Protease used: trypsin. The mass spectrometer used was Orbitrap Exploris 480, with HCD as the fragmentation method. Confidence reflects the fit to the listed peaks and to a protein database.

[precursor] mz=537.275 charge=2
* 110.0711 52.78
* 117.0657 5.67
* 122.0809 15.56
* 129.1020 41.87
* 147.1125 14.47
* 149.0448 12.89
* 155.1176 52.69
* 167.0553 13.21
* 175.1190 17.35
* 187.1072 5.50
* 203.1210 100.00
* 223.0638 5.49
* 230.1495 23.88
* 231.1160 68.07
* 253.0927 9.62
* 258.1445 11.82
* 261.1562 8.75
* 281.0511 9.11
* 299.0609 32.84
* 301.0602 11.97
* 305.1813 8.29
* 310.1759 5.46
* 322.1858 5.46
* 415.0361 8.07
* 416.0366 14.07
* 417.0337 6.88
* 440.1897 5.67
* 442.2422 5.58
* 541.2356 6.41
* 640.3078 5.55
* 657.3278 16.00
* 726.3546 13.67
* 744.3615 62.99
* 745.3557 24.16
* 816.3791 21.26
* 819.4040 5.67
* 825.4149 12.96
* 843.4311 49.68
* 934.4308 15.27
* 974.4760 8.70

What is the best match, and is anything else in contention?
VMVSGTGHTGK (near certain, 99%)

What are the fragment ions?
imm(H)	110.0711
y1-18	129.1020
y1	147.1125
y2-17	187.1072
a2	203.1210
b2	231.1160
y3	305.1813
y4	442.2422
y7-17	640.3078
y7	657.3278
y8-18	726.3546
y8	744.3615
y9-18	825.4149
y9	843.4311
y10	974.4760

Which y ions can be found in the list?
y1, y3, y4, y7, y8, y9 and y10.

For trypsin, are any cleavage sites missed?
Missed sites: 0.